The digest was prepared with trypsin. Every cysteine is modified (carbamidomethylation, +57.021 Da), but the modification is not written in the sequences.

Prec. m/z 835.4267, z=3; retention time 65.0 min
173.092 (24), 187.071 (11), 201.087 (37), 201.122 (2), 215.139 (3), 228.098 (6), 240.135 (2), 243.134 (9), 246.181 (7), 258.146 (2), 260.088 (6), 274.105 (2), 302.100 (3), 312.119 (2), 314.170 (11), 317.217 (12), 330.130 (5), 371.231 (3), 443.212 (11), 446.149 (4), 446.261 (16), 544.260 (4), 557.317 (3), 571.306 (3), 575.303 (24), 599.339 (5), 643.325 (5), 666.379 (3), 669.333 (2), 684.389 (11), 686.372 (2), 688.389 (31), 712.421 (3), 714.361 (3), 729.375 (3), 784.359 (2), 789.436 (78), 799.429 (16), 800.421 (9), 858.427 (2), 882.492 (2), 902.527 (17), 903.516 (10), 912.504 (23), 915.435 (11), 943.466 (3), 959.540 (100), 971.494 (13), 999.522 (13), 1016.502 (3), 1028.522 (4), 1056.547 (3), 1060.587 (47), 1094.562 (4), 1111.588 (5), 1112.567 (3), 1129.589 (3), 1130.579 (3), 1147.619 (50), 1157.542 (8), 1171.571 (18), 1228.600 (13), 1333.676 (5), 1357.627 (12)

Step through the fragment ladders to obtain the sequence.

Precursor m/z 835.4267, charge 3+, neutral mass 2503.258 Da.

Beginning at water plus a proton (19.018), read the y ions from the C-terminus:
y2 246.181: +227.163 = maybe K + V; order not shown
y3 317.217: +71.036 = A
y4 446.261: +129.044 = E
y5 575.303: +129.042 = E
y6 688.389: +113.086 = L/I
y7 789.436: +101.047 = T
y8 902.527: +113.091 = L/I
y9 959.540: +57.013 = G
y10 1060.587: +101.047 = T
y11 1147.619: +87.032 = S
y13 1333.676: +186.057 = maybe A + D, or E + G; order not shown
Final y -> MH+: 1170.59 = residues not identified by this step

Beginning at a proton (1.007), read the b ions from the N-terminus:
b2 201.087: +200.080 = maybe A + E; order not shown
b3 314.170: +113.083 = L/I
b4 443.212: +129.042 = E
b5 571.306: +128.094 = K
b6 684.389: +113.083 = L/I
b7 799.429: +115.040 = D
b8 912.504: +113.075 = L/I
b9 999.522: +87.018 = S
b10 1056.547: +57.025 = G
b11 1171.571: +115.024 = D
b12 1228.600: +57.029 = G
b13 1357.627: +129.027 = E

What the steps support is <200.080>LEKLDLSGDGESTGLTLEEA<227.163>; they leave the rest open. Any L could be I.

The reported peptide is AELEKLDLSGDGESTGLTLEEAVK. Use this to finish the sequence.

- AE: calculated 200.080, observed 200.080
- VK: calculated 227.163, observed 227.163
Peptide mass: 2503.254 Da (calculated).

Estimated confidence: confident, 99%
Peak identities: 246.18 = y2; 317.22 = y3; 446.26 = y4; 575.30 = y5; 688.39 = y6; 789.44 = y7; 902.53 = y8; 959.54 = y9; 1060.59 = y10; 1147.62 = y11; 1333.68 = y13; 201.09 = b2; 314.17 = b3; 443.21 = b4; 571.31 = b5; 684.39 = b6; 799.43 = b7; 912.50 = b8; 999.52 = b9; 1056.55 = b10; 1171.57 = b11; 1228.60 = b12; 1357.63 = b13; 858.43 = b17²⁺; 1129.59 = y11-H2O; 1130.58 = y11-NH3; 666.38 = b6-H2O; 173.09 = a2; 187.07 = internal GE; 201.12 = internal LS; 215.14 = internal LT; 240.14 = internal EK-H2O; 243.13 = internal EL; 258.15 = internal EK; 260.09 = internal SGD; 274.11 = internal GES; 302.10 = internal DGE; 312.12 = internal EEA-H2O; 330.13 = internal EEA; 371.23 = internal LEK